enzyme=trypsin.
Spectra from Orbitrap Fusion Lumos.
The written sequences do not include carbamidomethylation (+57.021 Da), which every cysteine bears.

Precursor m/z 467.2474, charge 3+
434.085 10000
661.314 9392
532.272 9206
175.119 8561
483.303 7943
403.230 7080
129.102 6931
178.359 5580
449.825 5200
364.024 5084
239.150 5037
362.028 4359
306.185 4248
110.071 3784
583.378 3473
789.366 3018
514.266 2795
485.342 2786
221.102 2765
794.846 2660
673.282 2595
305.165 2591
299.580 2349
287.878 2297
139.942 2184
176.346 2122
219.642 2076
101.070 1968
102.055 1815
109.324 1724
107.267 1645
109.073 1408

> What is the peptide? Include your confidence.
VRVQQQEEVER
Assignment confidence: 99%
Also possible: none in contention

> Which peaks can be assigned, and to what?
Imm-Q: 101.070
Imm-E: 102.055
y1+: 175.119
b2-NH3+: 239.150
b5++: 306.185
y3+: 403.230
b4+: 483.303
y4-H2O+: 514.266
y4+: 532.272
y5+: 661.314
y6+: 789.366

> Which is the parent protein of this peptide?
Protein translocase subunit SecA (secA, Q9KPH4), residues 829 to 839.

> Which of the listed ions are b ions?
b4 and b5.